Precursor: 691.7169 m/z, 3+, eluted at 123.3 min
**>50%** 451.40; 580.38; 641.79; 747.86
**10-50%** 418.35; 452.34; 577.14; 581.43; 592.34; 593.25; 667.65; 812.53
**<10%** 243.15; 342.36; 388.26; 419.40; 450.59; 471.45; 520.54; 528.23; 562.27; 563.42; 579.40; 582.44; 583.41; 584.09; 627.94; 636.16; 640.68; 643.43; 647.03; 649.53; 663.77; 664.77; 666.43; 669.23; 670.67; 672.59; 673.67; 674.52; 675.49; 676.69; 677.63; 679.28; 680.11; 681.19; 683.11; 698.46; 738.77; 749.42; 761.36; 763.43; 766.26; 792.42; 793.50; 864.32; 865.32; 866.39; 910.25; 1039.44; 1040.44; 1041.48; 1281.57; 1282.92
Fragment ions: y1 +K(tmtpro) at 451.40; y2 +E at 580.38; y4 +VI at 792.42; b1 +(tmtpro)-I at 418.35; b6 at 1039.44; b6++ at 520.54; b7++ +L at 577.14; b8 +E at 1281.57; b10++ +VI at 747.86; y3-H2O at 675.49; b6-H3PO4++ at 471.45; b7-H3PO4++ at 528.23; b8-H3PO4++ at 592.34; b10-H3PO4++ at 698.46; b8++ or b9-H3PO4++ at 641.79; b1 isotope at 419.40; y1 isotope at 452.34; y2 isotope at 581.43; y4 isotope at 793.50
Candidate sequences:
#1 (tmtpro)-IPS(ph)LDELEVIEK(tmtpro) (0.99)
Mods: a TMTpro tag on the N-terminus, phosphorylation on S3 and a TMTpro tag on K12
Theoretical neutral mass: 2072.1303 Da
Error: -0.7 ppm
Bonds covered: 6 of 11
Protein match: Sodium-dependent neutral amino acid transporter B(0)AT1 (Slc6a19, Q9D687)
Organism: Mus musculus
Stretches of unproven order: P2-E6, V9-I10

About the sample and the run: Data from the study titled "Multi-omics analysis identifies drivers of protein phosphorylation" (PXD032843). Sample source (organism): Mus musculus. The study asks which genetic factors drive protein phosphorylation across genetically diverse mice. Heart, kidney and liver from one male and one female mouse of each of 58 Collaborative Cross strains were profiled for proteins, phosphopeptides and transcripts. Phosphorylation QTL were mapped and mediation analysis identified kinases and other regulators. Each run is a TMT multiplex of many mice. Sample details: strain: Collaborative Cross strains (mixed in multiplex); material: kidney; treatment: fasted 6 hours; extract: Fe-NTA phosphopeptide enrichment; multiplexed samples: male and female mice of 58 Collaborative Cross strains plus pooled reference. The digestion used trypsin. Note that fragmentation was by CID. MS2 resolution: low (0.5 m/z tolerance).